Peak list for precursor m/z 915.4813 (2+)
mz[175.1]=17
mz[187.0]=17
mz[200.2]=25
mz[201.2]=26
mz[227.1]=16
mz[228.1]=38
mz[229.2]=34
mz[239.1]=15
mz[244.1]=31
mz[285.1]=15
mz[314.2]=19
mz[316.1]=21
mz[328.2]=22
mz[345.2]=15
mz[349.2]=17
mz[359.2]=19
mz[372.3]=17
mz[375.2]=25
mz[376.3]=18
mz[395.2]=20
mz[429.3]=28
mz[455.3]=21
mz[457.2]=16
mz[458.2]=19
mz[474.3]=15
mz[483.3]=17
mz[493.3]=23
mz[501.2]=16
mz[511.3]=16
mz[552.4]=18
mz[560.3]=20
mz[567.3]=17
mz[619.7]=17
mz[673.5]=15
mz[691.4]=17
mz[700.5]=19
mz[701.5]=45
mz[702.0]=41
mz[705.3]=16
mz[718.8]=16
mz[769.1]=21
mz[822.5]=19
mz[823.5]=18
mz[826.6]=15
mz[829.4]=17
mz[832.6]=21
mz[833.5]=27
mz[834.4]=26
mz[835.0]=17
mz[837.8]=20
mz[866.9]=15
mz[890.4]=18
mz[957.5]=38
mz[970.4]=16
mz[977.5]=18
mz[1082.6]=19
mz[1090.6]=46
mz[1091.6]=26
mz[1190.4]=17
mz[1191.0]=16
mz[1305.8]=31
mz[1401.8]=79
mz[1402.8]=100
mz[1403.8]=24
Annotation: y(1) at 175.1, y(3) at 375.2, y(7) at 832.6, y(9) at 1090.6, y(12) at 1401.8, y(12)^2 at 701.5, b(3) at 328.2, b(4) at 429.3, a(2) at 201.2, y(9) isotope at 1091.6
Possible sequences:
- IDVTPTIEESQELSIR (confidence 0.90)
Modified residues: none
Theoretical neutral mass: 1828.9418 Da
Share of listed intensity explained: 22%
Protein match: Blue (type 1) copper domain-containing protein (Nmar_0004, A9A4Z5)
Precursor neutral mass: 1828.948 Da
Residues whose order the peaks leave open: I1-V3, P5-I7, S10-L13, S14-I15

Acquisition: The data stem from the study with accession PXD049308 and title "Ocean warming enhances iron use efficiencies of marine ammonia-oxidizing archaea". The specimen is from Nitrosopumilus maritimus SCM1. Sample conditions: strain: SCM1; material: whole cells; medium: trace metal clean medium with 1 mM ammonia. Proteolysis: trypsin. Instrument: Orbitrap Fusion. Fragment masses are of low resolution, good to about 0.5 m/z.